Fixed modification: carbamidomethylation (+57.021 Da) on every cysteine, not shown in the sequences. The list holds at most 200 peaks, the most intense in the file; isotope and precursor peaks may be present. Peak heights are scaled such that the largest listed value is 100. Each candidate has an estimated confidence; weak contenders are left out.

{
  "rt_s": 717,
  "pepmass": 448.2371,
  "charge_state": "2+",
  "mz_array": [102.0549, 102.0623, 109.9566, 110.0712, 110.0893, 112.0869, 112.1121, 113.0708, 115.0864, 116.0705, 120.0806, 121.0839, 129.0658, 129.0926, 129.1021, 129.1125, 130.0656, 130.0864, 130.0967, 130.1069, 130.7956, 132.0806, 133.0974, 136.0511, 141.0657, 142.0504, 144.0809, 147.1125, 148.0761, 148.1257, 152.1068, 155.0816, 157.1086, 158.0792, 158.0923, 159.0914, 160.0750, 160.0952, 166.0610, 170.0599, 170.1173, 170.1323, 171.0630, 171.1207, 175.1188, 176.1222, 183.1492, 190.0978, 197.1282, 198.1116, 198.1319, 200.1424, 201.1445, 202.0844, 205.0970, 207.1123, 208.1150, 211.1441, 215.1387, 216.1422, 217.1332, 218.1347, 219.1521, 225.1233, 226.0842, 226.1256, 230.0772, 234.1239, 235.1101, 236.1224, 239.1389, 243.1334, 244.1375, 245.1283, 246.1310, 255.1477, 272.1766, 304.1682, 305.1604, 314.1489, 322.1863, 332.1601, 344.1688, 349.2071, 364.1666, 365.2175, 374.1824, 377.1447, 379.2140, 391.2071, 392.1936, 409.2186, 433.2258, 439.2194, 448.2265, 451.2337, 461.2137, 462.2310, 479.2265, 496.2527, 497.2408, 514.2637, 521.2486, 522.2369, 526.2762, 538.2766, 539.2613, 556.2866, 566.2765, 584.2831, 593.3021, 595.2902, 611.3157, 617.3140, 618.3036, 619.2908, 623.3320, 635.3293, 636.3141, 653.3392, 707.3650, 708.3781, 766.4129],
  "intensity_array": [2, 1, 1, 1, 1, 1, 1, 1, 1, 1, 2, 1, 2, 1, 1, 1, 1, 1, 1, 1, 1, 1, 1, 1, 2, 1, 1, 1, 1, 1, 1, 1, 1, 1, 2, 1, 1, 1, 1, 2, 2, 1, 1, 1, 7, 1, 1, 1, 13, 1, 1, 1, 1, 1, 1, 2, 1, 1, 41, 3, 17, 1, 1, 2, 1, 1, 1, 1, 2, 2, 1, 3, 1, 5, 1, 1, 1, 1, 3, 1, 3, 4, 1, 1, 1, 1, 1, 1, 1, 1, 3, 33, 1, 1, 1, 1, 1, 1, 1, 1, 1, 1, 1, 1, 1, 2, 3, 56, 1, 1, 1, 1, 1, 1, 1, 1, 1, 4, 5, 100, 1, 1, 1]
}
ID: ELPFSFR
Estimated probability: 0.99
Elemental formula: C43H62N10O11
Calculated mass: 894.4600 Da
Share of listed intensity explained: 86%
Backbone bonds with an ion: 5 of 6
Neutral mass: 894.460 Da
Order not shown by the fragments: E1-L2
Ion assignments: 102.0549 a1; 112.0869 imm. R-NH3; 120.0806 imm. F; 121.0839 imm. F iso1; 129.1125 imm. R; 157.1086 y1-H2O; 158.0923 y1-NH3; 175.1188 y1; 176.1222 y1 iso1; 183.1492 int. LP-CO; 211.1441 int. LP; 215.1387 a2; 216.1422 a2 iso1; 217.1332 int. PF-CO; 218.1347 int. PF-CO iso1; 225.1233 b2-H2O; 226.1256 b2-H2O iso1; 243.1334 b2; 244.1375 b2 iso1; 245.1283 int. PF; 246.1310 int. PF iso1; 305.1604 y2-NH3; 314.1489 int. PFS-H2O; 322.1863 y2; 332.1601 int. PFS; 391.2071 y3-H2O; 392.1936 y3-NH3; 409.2186 y3; 479.2265 int. PFSF; 538.2766 y4-H2O; 539.2613 y4-NH3; 556.2866 y4; 635.3293 y5-H2O; 636.3141 y5-NH3; 653.3392 y5

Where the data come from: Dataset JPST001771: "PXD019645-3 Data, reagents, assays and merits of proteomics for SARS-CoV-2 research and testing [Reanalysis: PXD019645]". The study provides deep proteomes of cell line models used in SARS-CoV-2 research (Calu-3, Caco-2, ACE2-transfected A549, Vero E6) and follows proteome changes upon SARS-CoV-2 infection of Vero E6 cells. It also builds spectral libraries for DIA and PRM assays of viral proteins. Conditions of this sample: material: cells. Proteolysis: trypsin. Acquired on Orbitrap Fusion Lumos.